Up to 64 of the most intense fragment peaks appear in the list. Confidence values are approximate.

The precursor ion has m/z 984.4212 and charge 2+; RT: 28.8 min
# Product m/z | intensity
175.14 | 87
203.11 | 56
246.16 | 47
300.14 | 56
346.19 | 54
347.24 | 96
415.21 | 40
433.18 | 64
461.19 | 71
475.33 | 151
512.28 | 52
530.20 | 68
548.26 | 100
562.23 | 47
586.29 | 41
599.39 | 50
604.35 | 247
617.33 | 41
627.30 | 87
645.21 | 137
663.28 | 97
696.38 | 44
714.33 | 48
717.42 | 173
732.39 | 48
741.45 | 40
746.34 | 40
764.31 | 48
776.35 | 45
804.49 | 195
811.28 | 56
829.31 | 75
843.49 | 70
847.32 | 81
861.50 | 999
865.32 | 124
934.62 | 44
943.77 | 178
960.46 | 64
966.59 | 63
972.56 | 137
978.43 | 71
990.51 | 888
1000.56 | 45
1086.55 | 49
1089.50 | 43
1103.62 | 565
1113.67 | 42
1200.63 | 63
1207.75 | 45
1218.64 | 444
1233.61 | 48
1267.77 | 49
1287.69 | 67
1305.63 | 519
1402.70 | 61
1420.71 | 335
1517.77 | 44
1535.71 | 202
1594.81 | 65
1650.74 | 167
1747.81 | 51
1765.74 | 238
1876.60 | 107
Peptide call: TTDDDDSDLEGSIEQTAR
Confidence in the match: very high, 99%
Modifications: none
Molecular formula: C76H122N22O39
Monoisotopic mass: 1966.8240 Da
Explained intensity: 83%
Bond coverage: 15 of 17
Fragment assignments: 246.16 -> y2; 347.24 -> y3; 475.33 -> y4; 604.35 -> y5; 717.42 -> y6; 804.49 -> y7; 861.50 -> y8; 990.51 -> y9; 1103.62 -> y10; 1218.64 -> y11; 1305.63 -> y12; 1420.71 -> y13; 1535.71 -> y14; 1650.74 -> y15; 1765.74 -> y16; 203.11 -> b2; 433.18 -> b4; 548.26 -> b5; 663.28 -> b6; 865.32 -> b8; 978.43 -> b9; 586.29 -> y5-H2O; 843.49 -> y8-H2O; 972.56 -> y9-H2O; 1086.55 -> y10-NH3; 1200.63 -> y11-H2O; 1287.69 -> y12-H2O; 1402.70 -> y13-H2O; 1517.77 -> y14-H2O; 1747.81 -> y16-H2O; 300.14 -> b3-H2O; 415.21 -> b4-H2O; 530.20 -> b5-H2O; 645.21 -> b6-H2O; 732.39 -> b7-H2O; 847.32 -> b8-H2O; 960.46 -> b9-H2O; 1089.50 -> b10-H2O; 1233.61 -> b12-H2O; 175.14 -> y1 or a2

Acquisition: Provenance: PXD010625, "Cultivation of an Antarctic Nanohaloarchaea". The sample: run type: fraction series; organism: Candidatus Nanohaloarchaeum antarcticus with Halorubrum lacusprofundi (enrichment co-culture); material: cells (whole cell protein extract); extract: SDS-PAGE gel slice, in-gel trypsin digest; fraction: gel slice below 52 kDa. The protease used was trypsin. Tandem mass spectra were obtained on Orbitrap Fusion Lumos. Low-resolution MS/MS; allow 0.5 m/z on fragment masses.